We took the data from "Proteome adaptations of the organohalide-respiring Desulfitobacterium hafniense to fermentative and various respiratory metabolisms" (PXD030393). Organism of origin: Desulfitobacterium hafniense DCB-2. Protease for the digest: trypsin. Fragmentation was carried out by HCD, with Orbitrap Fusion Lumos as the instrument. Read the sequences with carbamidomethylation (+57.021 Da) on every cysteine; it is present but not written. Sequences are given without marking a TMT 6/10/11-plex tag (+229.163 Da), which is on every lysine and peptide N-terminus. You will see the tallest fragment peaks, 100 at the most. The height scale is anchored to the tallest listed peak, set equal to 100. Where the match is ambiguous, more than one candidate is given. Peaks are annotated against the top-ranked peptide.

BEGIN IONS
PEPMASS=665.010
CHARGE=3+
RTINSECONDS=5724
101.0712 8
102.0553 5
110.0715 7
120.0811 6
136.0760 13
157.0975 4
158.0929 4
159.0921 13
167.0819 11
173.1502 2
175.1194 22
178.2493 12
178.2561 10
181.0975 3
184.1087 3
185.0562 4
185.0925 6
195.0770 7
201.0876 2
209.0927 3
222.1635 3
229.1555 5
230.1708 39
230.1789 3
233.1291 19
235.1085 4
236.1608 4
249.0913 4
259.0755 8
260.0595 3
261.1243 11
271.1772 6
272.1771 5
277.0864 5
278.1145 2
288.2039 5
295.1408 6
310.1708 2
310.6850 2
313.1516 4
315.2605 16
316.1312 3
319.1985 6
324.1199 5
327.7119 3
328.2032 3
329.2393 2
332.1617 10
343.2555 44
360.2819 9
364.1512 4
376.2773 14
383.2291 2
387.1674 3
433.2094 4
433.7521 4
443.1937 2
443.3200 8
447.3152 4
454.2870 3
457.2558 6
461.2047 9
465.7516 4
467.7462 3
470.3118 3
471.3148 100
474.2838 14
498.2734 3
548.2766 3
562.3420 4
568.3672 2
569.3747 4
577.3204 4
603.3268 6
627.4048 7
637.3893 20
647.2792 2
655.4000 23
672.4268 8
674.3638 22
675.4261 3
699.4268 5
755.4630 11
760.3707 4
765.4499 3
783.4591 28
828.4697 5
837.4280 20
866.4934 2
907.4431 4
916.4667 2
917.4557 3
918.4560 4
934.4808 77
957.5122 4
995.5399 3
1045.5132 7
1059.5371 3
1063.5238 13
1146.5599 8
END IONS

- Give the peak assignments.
  471.3148 b2 | 934.4808 y7 | 343.2555 b1 | 230.1708 tag ion | 783.4591 b5 | 655.4000 b4 | 175.1194 y1 | 674.3638 y5 | 637.3893 b4-H2O | 837.4280 y6 | 233.1291 internal PY-CO | 315.2605 a1 | 474.2838 y3 | 136.0760 imm(Y) | 159.0921 imm(W) | 1063.5238 y8 | 167.0819 internal PS-H2O | 261.1243 internal PY | 755.4630 a5 | 332.1617 internal PYA | 461.2047 internal EPYA | 259.0755 internal M(+15.99)E-H2O | 1146.5599 y9-CH4SO | 101.0712 imm(Q) | 443.3200 a2 | 627.4048 a4 | 1045.5132 y8-H2O | 185.0925 internal PS | 295.1408 internal QPS-H2O | 271.1772 y2-NH3 | 603.3268 y4 | 457.2558 y3-NH3 | 102.0553 imm(E) | 277.0864 internal M(+15.99)E | 288.2039 y2 | 313.1516 internal QPS | 235.1085 internal YA | 158.0929 y1-NH3 | 918.4560 y7-NH3 13C | 157.0975 internal PS-CO | 760.3707 internal PYAEWL | 249.0913 internal M(+15.99)E-CO | 364.1512 internal YAE | 1059.5371 b7 | 917.4557 y7-NH3 | 995.5399 b7-CH4SO | 387.1674 internal AEW | 316.1312 internal EW | 454.2870 b2-NH3 | 765.4499 b5-H2O | 467.7462 y7 2+ | 568.3672 b3 | 201.0876 internal AE | 916.4667 y7-H2O | 866.4934 b6-CH4SO

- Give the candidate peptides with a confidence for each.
  IQPSQM(+15.99)EPYAEWLR - 0.99

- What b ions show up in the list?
  b1, b2, b3, b4, b5 and b7.

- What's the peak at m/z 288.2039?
  The peak at m/z 288.2039 is assigned to y2, which represents the last 2 residues (LR), charge 1+.

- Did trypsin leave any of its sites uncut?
  No, none.

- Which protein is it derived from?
  Extracellular solute-binding protein family 1 (Dhaf_2627, B8FVE4), residues 231 to 244.